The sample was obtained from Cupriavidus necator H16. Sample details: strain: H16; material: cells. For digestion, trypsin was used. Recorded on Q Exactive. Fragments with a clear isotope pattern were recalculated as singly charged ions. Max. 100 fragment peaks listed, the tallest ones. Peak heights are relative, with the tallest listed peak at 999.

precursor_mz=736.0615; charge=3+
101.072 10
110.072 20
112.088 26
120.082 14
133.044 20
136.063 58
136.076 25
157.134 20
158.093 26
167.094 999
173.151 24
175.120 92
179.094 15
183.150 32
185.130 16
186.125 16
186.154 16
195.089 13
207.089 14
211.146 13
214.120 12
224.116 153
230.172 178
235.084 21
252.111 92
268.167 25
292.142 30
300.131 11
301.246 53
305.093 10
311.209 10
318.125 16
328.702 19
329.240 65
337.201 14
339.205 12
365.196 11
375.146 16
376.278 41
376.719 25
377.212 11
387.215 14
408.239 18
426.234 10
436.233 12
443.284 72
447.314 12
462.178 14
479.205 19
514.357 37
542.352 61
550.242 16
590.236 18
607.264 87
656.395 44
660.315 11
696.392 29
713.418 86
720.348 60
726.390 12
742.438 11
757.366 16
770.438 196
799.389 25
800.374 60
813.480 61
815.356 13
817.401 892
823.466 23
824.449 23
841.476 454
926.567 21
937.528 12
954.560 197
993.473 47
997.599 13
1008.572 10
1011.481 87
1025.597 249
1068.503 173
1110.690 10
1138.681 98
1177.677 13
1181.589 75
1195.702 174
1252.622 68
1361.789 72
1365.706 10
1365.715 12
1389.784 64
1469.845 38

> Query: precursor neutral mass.
Mass (neutral) 2205.163 Da, computed as (m/z − 1.00728) × 3.

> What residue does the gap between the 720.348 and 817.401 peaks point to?
Observed difference: 97.053. Matching residue: proline (P). Residue mass: 97.053.

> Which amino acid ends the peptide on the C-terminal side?
R = arginine.

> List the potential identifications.
[TMT6plex]-VNVNGGAIAIGH[Carbamidomethyl]PIGASGC[Carbamidomethyl]R
Confidence in the match: 0.90

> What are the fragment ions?
- y8, 817.401
- b7, 841.476
- b9, 1025.597
- b8, 954.560
- b6, 770.438
- intact tag, 230.172
- b11, 1195.702
- y10, 1068.503
- int(GH[Carbamidomethyl]-CO), 224.116
- b10, 1138.681
- y1, 175.120
- int(GH[Carbamidomethyl]), 252.111
- y9, 1011.481
- y6, 607.264
- b5, 713.418
- y11, 1181.589
- a12, 1361.789
- b2, 443.284
- y12, 1252.622
- b1, 329.240
- b12, 1389.784
- b3, 542.352
- a7, 813.480
- y7, 720.348
- y8-NH3, 800.374
- a1, 301.246
- y9-H2O, 993.473
- b4, 656.395
- a3, 514.357
- int(PI-CO), 183.150
- int(H[Carbamidomethyl]P), 292.142
- b5-NH3, 696.392
- imm(R-NH3), 112.088
- y1-NH3, 158.093
- int(PIG), 268.167
- y8-H2O, 799.389
- b7-H2O, 823.466
- b7-NH3, 824.449
- a8, 926.567
- int(AI-CO), 157.134
- imm(H), 110.072
- imm(C(cam)), 133.044
- y4, 479.205
- y6-NH3, 590.236
- int(AI), 185.130
- y3-NH3, 375.146
- y5, 550.242
- int(NV-CO), 186.125
- y2-NH3, 318.125
- y4-NH3, 462.178
- int(PI), 211.146
- a9, 997.599
- b8-NH3, 937.528
- int(NV), 214.120
- int(AIGH[Carbamidomethyl]), 436.233
- int(PIGA), 339.205
- int(NGGA), 300.131
- int(IGH[Carbamidomethyl]), 365.196
- int(SGC[Carbamidomethyl]), 305.093
- a10, 1110.690
- int(PIGAS), 426.234
- y13, 1365.706
- b9-NH3, 1008.572

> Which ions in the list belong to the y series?
y1, y4, y5, y6, y7, y8, y9, y10, y11, y12 and y13.